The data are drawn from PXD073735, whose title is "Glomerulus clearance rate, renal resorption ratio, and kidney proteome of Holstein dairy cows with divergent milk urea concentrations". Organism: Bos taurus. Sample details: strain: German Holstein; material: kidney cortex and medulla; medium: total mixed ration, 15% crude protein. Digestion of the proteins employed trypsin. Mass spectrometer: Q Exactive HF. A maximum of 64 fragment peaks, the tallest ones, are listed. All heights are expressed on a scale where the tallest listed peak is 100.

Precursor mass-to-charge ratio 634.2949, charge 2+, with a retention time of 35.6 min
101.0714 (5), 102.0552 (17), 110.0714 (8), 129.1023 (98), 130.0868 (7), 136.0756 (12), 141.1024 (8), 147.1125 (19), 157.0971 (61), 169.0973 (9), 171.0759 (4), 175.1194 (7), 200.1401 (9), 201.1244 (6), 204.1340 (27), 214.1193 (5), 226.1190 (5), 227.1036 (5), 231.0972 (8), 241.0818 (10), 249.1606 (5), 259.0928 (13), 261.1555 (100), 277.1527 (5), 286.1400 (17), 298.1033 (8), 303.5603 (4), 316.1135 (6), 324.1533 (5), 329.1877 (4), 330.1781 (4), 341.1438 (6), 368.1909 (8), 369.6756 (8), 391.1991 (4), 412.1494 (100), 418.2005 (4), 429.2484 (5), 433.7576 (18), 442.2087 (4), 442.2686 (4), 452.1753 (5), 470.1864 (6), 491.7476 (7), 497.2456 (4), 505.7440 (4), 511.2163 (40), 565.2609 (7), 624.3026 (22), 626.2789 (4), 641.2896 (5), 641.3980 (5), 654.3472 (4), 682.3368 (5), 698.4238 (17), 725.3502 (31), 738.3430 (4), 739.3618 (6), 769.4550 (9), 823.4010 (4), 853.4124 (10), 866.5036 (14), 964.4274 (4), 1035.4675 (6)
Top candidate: GVEEGATLVC(+47.98)GGK (confidence 90%)
Elemental formula: C50H86N14O22S | Calculated monoisotopic mass: 1266.5762 Da | Precursor error: -0.7 ppm | Backbone bonds with an ion: 10 of 12 | Protein's organism: Bos taurus | Residues whose order the peaks leave open: G1-V2, G5-A6
Matched peaks: y4 = 412.1494, y3 = 261.1555, a2 = 129.1023, b2 = 157.0971, y5 = 511.2163, y7 = 725.3502, y2 = 204.1340, y6 = 624.3026, y1 = 147.1125, imm. E = 102.0552, b3 = 286.1400, int EE = 259.0928, int EE-H2O = 241.0818, y9 = 853.4124, int EE-CO = 231.0972, int EEG-H2O = 298.1033, y1-NH3 = 130.0868, b8-H2O = 739.3618, int EEG = 316.1135, b7-H2O = 626.2789, y9-H2O++ = 418.2005